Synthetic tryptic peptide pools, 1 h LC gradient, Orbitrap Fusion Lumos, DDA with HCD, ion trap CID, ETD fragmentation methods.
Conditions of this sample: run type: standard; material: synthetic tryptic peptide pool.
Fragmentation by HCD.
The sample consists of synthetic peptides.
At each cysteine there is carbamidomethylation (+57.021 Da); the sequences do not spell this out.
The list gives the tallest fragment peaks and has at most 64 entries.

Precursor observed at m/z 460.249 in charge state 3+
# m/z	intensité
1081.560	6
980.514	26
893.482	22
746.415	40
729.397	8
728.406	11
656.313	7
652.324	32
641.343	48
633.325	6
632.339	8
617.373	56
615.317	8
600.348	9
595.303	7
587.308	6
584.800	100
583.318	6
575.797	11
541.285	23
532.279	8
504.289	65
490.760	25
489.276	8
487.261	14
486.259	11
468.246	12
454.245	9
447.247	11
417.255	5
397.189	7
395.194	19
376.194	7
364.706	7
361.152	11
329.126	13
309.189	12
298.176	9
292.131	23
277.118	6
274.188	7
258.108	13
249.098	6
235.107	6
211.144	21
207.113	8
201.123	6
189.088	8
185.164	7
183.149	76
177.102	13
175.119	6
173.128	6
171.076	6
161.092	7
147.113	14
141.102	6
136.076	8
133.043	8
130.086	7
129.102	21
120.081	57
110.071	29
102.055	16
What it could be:
  PLSTSFEISRNK (0.99)
PTMs: none
Molecular formula: C60H99N17O20
Calculated mass: 1377.7252 Da
Intensity explained: 77%
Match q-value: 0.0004
Neutral mass: 1377.725 Da
Labelled peaks: {"y1": 147.113, "y3": 417.255, "y4": 504.289, "y5": 617.373, "y5++": 309.189, "y6": 746.415, "y7": 893.482, "y7++": 447.247, "y8": 980.514, "y8++": 490.760, "y9": 1081.560, "y9++": 541.285, "y10++": 584.800, "y11++": 641.343, "b2": 211.144, "b3": 298.176, "b5": 486.259, "b6": 633.325, "y1-H2O": 129.102, "y1-NH3": 130.086, "y4-NH3": 487.261, "y5-NH3": 600.348, "y6-H2O": 728.406, "y6-H2O++": 364.706, "y9-H2O++": 532.279, "y10-H2O++": 575.797, "y11-H2O++": 632.339, "b5-H2O": 468.246, "b6-H2O": 615.317, "a2": 183.149, "prec-H2O+++": 454.245, "int ST-CO": 161.092, "int ST-H2O": 171.076, "int LS-CO": 173.128, "int ST": 189.088, "int LS": 201.123, "int SF-CO": 207.113, "int SF": 235.107, "int FE": 277.118, "imm E": 102.055, "imm F": 120.081, "y6-H2O 13C": 729.397}